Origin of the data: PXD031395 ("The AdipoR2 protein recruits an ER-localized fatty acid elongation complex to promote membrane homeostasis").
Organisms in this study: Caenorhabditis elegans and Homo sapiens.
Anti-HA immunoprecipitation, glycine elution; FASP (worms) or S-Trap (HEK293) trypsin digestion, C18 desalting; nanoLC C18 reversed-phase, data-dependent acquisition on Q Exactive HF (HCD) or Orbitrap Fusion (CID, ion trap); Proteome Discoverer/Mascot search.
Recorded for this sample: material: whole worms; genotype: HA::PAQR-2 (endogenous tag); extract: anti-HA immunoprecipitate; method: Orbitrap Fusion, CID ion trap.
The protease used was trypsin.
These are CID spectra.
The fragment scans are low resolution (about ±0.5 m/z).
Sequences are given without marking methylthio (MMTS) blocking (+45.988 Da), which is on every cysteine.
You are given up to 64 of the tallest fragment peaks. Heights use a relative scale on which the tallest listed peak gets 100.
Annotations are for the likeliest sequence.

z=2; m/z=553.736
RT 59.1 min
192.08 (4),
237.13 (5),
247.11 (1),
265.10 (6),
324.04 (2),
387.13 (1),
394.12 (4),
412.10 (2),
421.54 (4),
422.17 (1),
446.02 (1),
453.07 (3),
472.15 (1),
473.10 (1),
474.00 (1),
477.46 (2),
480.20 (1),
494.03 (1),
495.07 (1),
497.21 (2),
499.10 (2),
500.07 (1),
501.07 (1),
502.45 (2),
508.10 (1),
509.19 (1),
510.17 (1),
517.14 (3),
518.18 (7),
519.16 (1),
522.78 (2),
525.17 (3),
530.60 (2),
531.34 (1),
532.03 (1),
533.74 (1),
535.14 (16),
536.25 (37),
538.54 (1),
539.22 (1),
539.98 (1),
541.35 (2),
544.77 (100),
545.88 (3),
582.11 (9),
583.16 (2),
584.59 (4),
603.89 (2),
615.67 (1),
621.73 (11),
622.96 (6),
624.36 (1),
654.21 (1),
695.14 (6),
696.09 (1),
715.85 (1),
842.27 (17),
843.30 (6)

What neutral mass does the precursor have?
1105.457 Da, i.e. (m/z − 1.00728) × 2.

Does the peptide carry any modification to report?
No, none.

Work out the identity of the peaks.
237.13 a2+; 265.10 b2+; 324.04 y2+; 394.12 b3-H2O+; 412.10 b3+; 421.54 y6++; 453.07 y3+; 497.21 a4+; 525.17 b4+; 544.77 precursor-H2O++; 582.11 y4+; 583.16 y4+ M+1; 695.14 y5+; 696.09 y5+ M+1; 842.27 y6+; 843.30 y6+ M+1

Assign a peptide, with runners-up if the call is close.
YTFIEECR (prob. 99%)

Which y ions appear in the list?
y2, y3, y4, y5 and y6.